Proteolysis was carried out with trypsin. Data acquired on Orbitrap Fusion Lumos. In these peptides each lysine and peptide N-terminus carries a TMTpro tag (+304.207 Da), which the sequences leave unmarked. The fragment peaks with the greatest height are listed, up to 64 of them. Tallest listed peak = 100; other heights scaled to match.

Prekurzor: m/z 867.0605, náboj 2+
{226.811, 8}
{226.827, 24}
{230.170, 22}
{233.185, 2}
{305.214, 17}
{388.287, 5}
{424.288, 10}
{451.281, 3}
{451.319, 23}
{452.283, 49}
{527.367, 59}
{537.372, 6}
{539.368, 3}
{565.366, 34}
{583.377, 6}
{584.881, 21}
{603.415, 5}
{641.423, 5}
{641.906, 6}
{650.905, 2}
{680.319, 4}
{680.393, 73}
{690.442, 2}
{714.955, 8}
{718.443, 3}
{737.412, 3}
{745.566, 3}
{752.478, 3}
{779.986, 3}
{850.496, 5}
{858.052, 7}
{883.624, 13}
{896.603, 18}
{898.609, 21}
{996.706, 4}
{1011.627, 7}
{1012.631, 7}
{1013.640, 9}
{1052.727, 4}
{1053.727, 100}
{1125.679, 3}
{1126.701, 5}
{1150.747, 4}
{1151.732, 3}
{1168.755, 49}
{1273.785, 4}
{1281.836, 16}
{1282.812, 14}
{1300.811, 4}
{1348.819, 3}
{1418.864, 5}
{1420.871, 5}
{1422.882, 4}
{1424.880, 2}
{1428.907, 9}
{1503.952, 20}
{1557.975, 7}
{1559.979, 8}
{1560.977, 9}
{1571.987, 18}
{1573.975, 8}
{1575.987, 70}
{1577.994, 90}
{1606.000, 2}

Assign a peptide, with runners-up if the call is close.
{"FIN[Deamidated]GLKK": "99%"}

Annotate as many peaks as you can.
305.214 intact tag, 424.288 a1, 451.319 y1, 452.283 b1, 527.367 y4^2, 537.372 a2, 565.366 b2, 584.881 y5^2, 603.415 int(GLK), 641.423 y6^2, 641.906 b6^2, 680.393 b3, 718.443 int(N[Deamidated]GLK), 737.412 b4, 850.496 b5, 858.052 precursor-H2O^2, 883.624 y2, 996.706 y3, 1053.727 y4, 1151.732 y5-NH3, 1168.755 y5, 1281.836 y6, 1282.812 b6

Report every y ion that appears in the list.
y1, y2, y3, y4, y5 and y6.

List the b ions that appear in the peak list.
b1, b2, b3, b4, b5 and b6.

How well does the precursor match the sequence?
Since the calculated m/z is 867.0607, the error works out to -0.2 ppm.